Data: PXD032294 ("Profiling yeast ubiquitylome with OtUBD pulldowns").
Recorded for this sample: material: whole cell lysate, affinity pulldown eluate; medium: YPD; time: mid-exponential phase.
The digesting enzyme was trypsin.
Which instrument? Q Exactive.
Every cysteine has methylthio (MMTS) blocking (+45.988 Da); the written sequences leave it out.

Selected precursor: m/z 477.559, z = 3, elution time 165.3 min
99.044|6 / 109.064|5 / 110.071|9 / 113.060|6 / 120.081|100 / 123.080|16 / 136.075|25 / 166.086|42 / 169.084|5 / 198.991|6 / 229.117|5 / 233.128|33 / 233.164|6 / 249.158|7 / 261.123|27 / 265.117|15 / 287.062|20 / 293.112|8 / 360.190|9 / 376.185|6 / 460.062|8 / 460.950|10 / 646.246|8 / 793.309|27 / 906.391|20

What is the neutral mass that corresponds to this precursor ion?
1429.655 Da = 3 × (m/z − 1.00728).

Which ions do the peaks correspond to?
166.086 is y1 +F; 287.062 is b2 +HC; 646.246 is b5 +PYV; 793.309 is b6 +F; 906.391 is b7 +I; 233.128 is int PY-CO; 261.123 is int PY; 360.190 is int PYV; 110.071 is immonium H; 120.081 is immonium F; 136.075 is immonium Y

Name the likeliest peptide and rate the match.
HCPYVFIPYVF, probability 0.99

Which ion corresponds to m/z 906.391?
The ion b7 gives the peak at m/z 906.391; it corresponds to the first 7 residues (HCPYVFI), charge 1+.

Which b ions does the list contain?
b2, b5, b6 and b7.

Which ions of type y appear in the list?
y1.